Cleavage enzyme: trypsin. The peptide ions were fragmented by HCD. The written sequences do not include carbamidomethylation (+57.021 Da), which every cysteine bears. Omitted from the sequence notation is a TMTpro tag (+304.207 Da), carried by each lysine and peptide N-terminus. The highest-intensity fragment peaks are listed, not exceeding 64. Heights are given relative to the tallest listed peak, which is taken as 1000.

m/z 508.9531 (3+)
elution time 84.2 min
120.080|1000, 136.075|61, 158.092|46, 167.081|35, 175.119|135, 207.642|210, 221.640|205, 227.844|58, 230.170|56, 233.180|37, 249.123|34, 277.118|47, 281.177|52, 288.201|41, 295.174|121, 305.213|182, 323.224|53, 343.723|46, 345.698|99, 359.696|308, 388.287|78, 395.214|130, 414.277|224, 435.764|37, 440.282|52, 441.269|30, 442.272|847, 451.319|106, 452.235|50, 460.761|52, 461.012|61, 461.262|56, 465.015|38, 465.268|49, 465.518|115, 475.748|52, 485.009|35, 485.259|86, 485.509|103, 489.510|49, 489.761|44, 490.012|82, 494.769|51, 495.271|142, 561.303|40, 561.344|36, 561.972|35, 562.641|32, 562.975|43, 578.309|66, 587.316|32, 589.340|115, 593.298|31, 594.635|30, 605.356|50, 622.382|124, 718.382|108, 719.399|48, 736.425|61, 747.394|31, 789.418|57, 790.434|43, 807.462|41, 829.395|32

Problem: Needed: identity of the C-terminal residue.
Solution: Lysine (K)

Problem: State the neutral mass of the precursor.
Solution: (m/z − 1.00728) × 3 = 1523.837 Da.

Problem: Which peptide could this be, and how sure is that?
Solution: HFEANNGK [0.99]

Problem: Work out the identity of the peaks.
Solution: 120.080 -> imm. F; 221.640 -> b1^2; 249.123 -> int. FE-CO; 277.118 -> int. FE; 295.174 -> b2^2; 305.213 -> cleaved tag; 359.696 -> b3^2; 395.214 -> b4^2; 414.277 -> a1; 442.272 -> b1; 451.319 -> y1; 452.235 -> b5^2; 561.344 -> a2; 589.340 -> b2; 605.356 -> y3-NH3; 622.382 -> y3; 718.382 -> b3; 719.399 -> y4-NH3; 736.425 -> y4; 789.418 -> b4; 790.434 -> y5-NH3; 807.462 -> y5

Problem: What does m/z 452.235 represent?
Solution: Ion: b5^2. m/z: 452.235. Corresponds to the first 5 residues (HFEAN), charge 2+.

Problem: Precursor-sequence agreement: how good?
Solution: With a calculated m/z of 508.9520, the error comes to +2.2 ppm.

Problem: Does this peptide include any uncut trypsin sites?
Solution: No, none.